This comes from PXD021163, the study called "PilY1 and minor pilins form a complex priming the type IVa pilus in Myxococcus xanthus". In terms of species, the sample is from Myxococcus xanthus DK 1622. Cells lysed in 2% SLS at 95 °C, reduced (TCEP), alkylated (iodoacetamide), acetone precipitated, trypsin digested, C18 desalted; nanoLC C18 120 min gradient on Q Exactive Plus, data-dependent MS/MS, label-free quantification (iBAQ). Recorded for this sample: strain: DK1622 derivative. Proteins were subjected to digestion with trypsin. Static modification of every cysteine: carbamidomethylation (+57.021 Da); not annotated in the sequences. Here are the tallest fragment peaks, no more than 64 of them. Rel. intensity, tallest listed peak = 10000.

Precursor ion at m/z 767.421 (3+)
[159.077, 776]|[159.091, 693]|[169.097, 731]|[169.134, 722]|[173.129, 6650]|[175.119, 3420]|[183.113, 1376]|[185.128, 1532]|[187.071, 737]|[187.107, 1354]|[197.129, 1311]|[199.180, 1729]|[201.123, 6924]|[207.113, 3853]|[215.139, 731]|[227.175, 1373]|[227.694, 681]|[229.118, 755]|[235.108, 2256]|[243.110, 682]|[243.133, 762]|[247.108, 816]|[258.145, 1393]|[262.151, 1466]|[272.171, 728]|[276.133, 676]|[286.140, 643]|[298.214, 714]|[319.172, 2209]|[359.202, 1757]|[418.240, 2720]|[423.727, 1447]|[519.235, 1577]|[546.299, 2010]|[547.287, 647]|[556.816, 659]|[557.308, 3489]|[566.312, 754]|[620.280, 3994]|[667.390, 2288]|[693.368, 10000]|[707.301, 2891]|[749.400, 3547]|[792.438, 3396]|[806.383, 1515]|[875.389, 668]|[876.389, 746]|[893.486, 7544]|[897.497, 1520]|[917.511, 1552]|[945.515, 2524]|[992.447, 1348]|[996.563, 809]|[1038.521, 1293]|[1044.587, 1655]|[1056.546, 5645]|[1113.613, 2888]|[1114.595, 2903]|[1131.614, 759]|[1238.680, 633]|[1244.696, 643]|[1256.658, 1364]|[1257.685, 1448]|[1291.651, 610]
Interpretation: LLAN[Deamidated]HQAPVVSLYTVFQVGSR - highly likely, 85%; else LLANHQ[Deamidated]APVVSLYTVFQVGSR - less likely, 10%
Localization is not certain.
Calculated mass: 2299.2325 Da
Bond coverage: 16 of 20
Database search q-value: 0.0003
Explained peaks under the best match:
[159.077, 776] int(AN[Deamidated]-CO)|[159.091, 693] ?|[169.097, 731] int(AP)|[169.134, 722] int(PV-CO)|[173.129, 6650] int(SL-CO)|[175.119, 3420] y1|[183.113, 1376] int(SL-H2O)|[185.128, 1532] int(LA)|[187.071, 737] int(AN[Deamidated])|[187.107, 1354] int(VS)|[197.129, 1311] int(PV)|[199.180, 1729] a2|[201.123, 6924] int(SL)|[207.113, 3853] ?|[215.139, 731] ?|[227.175, 1373] b2|[227.694, 681] ?|[229.118, 755] ?|[235.108, 2256] ?|[243.110, 682] ?|[243.133, 762] ?|[247.108, 816] ?|[258.145, 1393] ?|[262.151, 1466] y2|[272.171, 728] ?|[276.133, 676] int(FQ)|[286.140, 643] ?|[298.214, 714] b3|[319.172, 2209] y3|[359.202, 1757] ?|[418.240, 2720] y4|[423.727, 1447] b8++|[519.235, 1577] ?|[546.299, 2010] y5|[547.287, 647] ?|[556.816, 659] ?|[557.308, 3489] b11-H2O++|[566.312, 754] b11++|[620.280, 3994] ?|[667.390, 2288] ?|[693.368, 10000] y6|[707.301, 2891] ?|[749.400, 3547] b7|[792.438, 3396] y7|[806.383, 1515] ?|[875.389, 668] ?|[876.389, 746] ?|[893.486, 7544] y8|[897.497, 1520] ?|[917.511, 1552] ?|[945.515, 2524] b9|[992.447, 1348] ?|[996.563, 809] ?|[1038.521, 1293] ?|[1044.587, 1655] b10|[1056.546, 5645] y9|[1113.613, 2888] b11-H2O|[1114.595, 2903] b11-NH3|[1131.614, 759] b11|[1238.680, 633] ?|[1244.696, 643] b12|[1256.658, 1364] y11|[1257.685, 1448] ?|[1291.651, 610] ?